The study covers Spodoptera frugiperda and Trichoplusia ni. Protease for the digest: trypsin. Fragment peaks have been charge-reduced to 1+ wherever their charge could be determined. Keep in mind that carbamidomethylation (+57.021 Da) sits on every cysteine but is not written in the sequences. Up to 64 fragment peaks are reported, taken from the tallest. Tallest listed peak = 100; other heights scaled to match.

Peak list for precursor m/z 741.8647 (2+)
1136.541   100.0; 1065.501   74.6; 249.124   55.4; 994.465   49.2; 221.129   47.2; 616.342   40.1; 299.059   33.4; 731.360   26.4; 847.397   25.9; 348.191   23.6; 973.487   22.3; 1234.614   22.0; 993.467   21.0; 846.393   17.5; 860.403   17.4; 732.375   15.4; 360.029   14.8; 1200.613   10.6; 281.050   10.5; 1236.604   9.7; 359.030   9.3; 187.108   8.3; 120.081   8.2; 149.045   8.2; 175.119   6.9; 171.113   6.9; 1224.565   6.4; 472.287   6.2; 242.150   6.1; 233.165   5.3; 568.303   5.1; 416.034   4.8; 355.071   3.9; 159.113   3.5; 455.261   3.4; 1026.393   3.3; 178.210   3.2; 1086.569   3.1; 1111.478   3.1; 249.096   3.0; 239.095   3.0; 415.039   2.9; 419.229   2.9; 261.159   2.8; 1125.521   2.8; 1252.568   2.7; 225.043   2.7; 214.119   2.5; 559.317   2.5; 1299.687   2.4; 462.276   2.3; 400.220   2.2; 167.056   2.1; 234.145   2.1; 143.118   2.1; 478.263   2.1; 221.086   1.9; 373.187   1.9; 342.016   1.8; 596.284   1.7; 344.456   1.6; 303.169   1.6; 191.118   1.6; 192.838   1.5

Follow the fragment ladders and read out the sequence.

For precursor m/z 741.8647 and charge 2+: neutral mass 1481.715 Da.

Beginning at water plus a proton (19.018), read the y ions from the C-terminus:
y1 175.119: +156.101 = R
y(n) 472.287: +297.168 = an unresolved gap
y(n) 559.317: +87.030 = S
y(n) 616.342: +57.025 = G
y(n) 731.360: +115.018 = a mass that would fit D
y(n) 846.393: +115.033 = D
y(n) 993.467: +147.074 = F
y(n) 1234.614: +241.147 = possibly L/I + Q (order not shown)
Mass difference, last y ion to MH+: 248.11 = possibly F + T (order not shown)

Reading from the N-terminal end, the b series starts at a proton (1.007):
b2 249.124: +248.117 = possibly F + T (order not shown)
b3 348.191: +99.067 = V
b4 419.229: +71.038 = A

b 419.229 plus y 993.467 differs from the neutral mass plus two protons by 71.03 = A

What the steps support is {248.117}VAAFD{115.018}GS{297.168}R; they leave the rest open.

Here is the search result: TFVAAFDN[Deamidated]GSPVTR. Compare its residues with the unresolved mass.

248.117: TF, 248.116 by calculation
115.018: N[Deamidated], 115.027 by calculation
297.168: PVT, 297.169 by calculation
Whole peptide: calculated 1481.715 Da, measured 1481.715.

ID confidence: confident
Peak assignments:
120.081 Imm-F
175.119 y1
221.129 a2
242.150 int(VAA)
249.124 b2
348.191 b3
419.229 b4
455.261 y4-NH3
472.287 y4
559.317 y5
616.342 y6
731.360 y7
846.393 y8
993.467 y9
1234.614 y12